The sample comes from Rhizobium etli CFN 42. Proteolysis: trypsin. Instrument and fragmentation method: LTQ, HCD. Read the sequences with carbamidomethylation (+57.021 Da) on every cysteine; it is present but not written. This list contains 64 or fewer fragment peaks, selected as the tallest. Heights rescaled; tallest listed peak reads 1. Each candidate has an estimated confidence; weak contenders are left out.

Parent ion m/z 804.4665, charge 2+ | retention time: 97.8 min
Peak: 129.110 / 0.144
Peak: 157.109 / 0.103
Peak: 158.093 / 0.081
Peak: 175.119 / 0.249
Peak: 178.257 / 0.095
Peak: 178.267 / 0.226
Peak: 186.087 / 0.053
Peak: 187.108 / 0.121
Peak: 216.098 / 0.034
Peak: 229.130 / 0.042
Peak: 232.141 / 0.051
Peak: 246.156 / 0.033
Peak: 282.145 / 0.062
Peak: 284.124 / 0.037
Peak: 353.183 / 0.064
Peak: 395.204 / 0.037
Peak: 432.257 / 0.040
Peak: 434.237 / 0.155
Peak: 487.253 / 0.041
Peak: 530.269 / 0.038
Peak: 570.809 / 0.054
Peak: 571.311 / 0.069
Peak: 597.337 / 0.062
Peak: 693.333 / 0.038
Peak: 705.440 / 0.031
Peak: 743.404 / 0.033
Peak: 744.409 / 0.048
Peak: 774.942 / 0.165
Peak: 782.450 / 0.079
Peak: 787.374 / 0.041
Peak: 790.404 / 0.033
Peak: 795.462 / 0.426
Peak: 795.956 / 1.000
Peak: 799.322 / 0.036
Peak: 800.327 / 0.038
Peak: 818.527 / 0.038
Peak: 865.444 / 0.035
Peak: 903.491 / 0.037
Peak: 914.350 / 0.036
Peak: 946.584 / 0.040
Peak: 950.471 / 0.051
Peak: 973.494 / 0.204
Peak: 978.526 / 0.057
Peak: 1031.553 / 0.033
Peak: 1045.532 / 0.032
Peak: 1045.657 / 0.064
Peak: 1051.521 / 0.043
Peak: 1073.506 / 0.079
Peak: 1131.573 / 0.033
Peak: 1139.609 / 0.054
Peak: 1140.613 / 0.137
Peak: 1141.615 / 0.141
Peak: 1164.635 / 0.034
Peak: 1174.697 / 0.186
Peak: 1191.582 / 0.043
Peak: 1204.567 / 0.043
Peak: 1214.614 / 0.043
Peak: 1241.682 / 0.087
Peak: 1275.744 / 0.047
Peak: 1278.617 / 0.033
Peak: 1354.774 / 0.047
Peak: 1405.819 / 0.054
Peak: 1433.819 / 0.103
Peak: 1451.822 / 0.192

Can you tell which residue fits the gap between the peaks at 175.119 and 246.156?
Observed 71.037, residue mass 71.037, matched to alanine (A).

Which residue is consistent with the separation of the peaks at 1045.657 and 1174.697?
The residue matching the gap of 129.040 is glutamate (E), residue mass 129.043.

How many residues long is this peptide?
It has 15 residues.

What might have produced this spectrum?
RPLPIQIGAVETSAR
Confidence in the match: confident
Next best: none

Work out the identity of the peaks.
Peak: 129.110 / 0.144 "none"
Peak: 157.109 / 0.103 "y1-H2O"
Peak: 158.093 / 0.081 "y1-NH3"
Peak: 175.119 / 0.249 "y1"
Peak: 178.257 / 0.095 "none"
Peak: 178.267 / 0.226 "none"
Peak: 186.087 / 0.053 "none"
Peak: 187.108 / 0.121 "none"
Peak: 216.098 / 0.034 "none"
Peak: 229.130 / 0.042 "y2-NH3"
Peak: 232.141 / 0.051 "none"
Peak: 246.156 / 0.033 "y2"
Peak: 282.145 / 0.062 "none"
Peak: 284.124 / 0.037 "none"
Peak: 353.183 / 0.064 "none"
Peak: 395.204 / 0.037 "none"
Peak: 432.257 / 0.040 "none"
Peak: 434.237 / 0.155 "y4"
Peak: 487.253 / 0.041 "none"
Peak: 530.269 / 0.038 "none"
Peak: 570.809 / 0.054 "none"
Peak: 571.311 / 0.069 "none"
Peak: 597.337 / 0.062 "none"
Peak: 693.333 / 0.038 "none"
Peak: 705.440 / 0.031 "b6"
Peak: 743.404 / 0.033 "none"
Peak: 744.409 / 0.048 "none"
Peak: 774.942 / 0.165 "none"
Peak: 782.450 / 0.079 "none"
Peak: 787.374 / 0.041 "none"
Peak: 790.404 / 0.033 "y8"
Peak: 795.462 / 0.426 "precursor-H2O^2"
Peak: 795.956 / 1.000 "precursor-NH3^2"
Peak: 799.322 / 0.036 "none"
Peak: 800.327 / 0.038 "none"
Peak: 818.527 / 0.038 "b7"
Peak: 865.444 / 0.035 "none"
Peak: 903.491 / 0.037 "y9"
Peak: 914.350 / 0.036 "none"
Peak: 946.584 / 0.040 "b9"
Peak: 950.471 / 0.051 "none"
Peak: 973.494 / 0.204 "none"
Peak: 978.526 / 0.057 "none"
Peak: 1031.553 / 0.033 "y10"
Peak: 1045.532 / 0.032 "none"
Peak: 1045.657 / 0.064 "b10"
Peak: 1051.521 / 0.043 "none"
Peak: 1073.506 / 0.079 "none"
Peak: 1131.573 / 0.033 "none"
Peak: 1139.609 / 0.054 "none"
Peak: 1140.613 / 0.137 "none"
Peak: 1141.615 / 0.141 "none"
Peak: 1164.635 / 0.034 "none"
Peak: 1174.697 / 0.186 "b11"
Peak: 1191.582 / 0.043 "none"
Peak: 1204.567 / 0.043 "none"
Peak: 1214.614 / 0.043 "none"
Peak: 1241.682 / 0.087 "y12"
Peak: 1275.744 / 0.047 "b12"
Peak: 1278.617 / 0.033 "none"
Peak: 1354.774 / 0.047 "y13"
Peak: 1405.819 / 0.054 "a14"
Peak: 1433.819 / 0.103 "b14"
Peak: 1451.822 / 0.192 "y14"